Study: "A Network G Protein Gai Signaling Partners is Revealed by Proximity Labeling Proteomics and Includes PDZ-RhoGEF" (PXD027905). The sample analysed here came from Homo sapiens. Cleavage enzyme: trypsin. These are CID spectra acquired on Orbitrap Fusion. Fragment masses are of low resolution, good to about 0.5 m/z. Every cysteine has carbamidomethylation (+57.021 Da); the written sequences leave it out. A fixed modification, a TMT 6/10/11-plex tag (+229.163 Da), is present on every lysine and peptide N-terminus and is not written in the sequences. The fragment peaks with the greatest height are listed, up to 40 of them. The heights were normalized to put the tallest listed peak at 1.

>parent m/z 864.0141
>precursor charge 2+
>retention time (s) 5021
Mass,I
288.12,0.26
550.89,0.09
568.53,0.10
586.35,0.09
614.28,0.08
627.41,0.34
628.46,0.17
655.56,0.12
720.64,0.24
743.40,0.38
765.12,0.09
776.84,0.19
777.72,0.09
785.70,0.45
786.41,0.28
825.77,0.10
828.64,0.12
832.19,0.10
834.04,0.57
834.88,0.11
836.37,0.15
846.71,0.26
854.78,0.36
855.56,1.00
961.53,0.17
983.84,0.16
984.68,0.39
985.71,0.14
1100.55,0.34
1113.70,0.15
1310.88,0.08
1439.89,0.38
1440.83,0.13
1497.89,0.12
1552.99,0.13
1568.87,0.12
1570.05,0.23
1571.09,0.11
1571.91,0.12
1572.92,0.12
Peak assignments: y2+ at 288.12 | y5+ at 627.41 | y6+ at 984.68 | y7+ at 1113.70 | y10+ at 1440.83 | b4+ at 614.28 | b5+ at 743.40 | b6+ at 1100.55 | b6++ at 550.89 | b8+ at 1310.88 | b9+ at 1439.89 | b10+ at 1552.99 | a4+ at 586.35 | parent-H2O++ at 854.78 | y5+ iso1 at 628.46 | y6+ iso1 at 985.71
Proposed peptide: GNNVEKPLELR
Confidence: 0.99
Lower-ranked matches: n/a
Modified residues: only the fixed ones
Elemental formula: C70[13C]8H133N19[15N]2O22
Calculated monoisotopic mass: 1726.0143 Da
Precursor mass error: -0.4 ppm
Bond coverage: 7 of 10
From protein: Desmoglein-2 (DSG2, Q14126)
Position in protein: 136-146
Precursor neutral mass: 1726.014 Da
Order not shown by the fragments: N2-V4, P7-L8